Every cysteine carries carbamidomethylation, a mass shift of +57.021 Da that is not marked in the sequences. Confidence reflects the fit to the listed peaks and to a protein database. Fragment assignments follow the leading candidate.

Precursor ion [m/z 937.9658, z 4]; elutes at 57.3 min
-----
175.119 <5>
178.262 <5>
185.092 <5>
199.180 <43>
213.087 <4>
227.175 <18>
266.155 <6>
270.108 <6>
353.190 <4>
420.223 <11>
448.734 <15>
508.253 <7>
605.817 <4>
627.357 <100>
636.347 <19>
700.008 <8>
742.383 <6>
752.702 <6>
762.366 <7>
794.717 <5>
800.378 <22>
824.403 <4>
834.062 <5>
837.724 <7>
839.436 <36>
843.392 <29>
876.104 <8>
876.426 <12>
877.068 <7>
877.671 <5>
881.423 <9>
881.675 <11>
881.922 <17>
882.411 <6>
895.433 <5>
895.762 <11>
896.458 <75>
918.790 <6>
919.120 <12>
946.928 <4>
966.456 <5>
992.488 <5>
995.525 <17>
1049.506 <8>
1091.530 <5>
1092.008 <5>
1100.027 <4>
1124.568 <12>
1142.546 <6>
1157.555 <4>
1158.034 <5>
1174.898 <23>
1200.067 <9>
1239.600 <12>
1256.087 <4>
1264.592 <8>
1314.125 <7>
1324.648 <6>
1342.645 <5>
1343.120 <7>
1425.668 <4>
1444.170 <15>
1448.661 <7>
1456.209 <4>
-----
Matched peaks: 175.119 = y1 +R, 627.357 = y5, 742.383 = y6 +D, 839.436 = y7 +P, 420.223 = y7^2, 896.458 = y8 +G, 448.734 = y8^2, 995.525 = y9 +V, 1124.568 = y10 +E, 1239.600 = y11 +D, 1425.668 = y12 +W, 1100.027 = y19^2, 1444.170 = y25^2, 1142.546 = y30^3, 1174.898 = y31^3 +P, 881.423 = y31^4, 227.175 = b2 +IL, 918.790 = b24^3, 199.180 = a2, 185.092 = internal PS, 213.087 = internal PD, 270.108 = internal GPD, 508.253 = internal PSVSH, 636.347 = internal PSVSHK, 881.675 = y31^4+i, 881.922 = y31^4+2i, 919.120 = b24^3+i
Top hit: ILPSVSHKPFESIDQGHVTHNWDEVGPDPNQLR
How sure: good, 90%
Alternative assignments: none close
Modifications: none
Elemental formula: C166H250N48O52
Calculated mass: 3747.8394 Da
Error: -1.4 ppm
Cleavages seen: 13 of 32
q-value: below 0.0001
Protein match: Homogentisate 1,2-dioxygenase (Hgd, O09173)
Protein's organism: Mus musculus
Order taken from the database: S4-K8, P9-D14, Q15-N21, P29-L32

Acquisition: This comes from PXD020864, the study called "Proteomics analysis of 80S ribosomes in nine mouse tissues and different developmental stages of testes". The sample was sourced from Mus musculus. Sample details: material: kidney; time: adult; extract: 80S ribosome (monosome) proteins. For digestion, trypsin was used. Acquisition details: instrument Orbitrap Fusion Lumos, fragmentation HCD.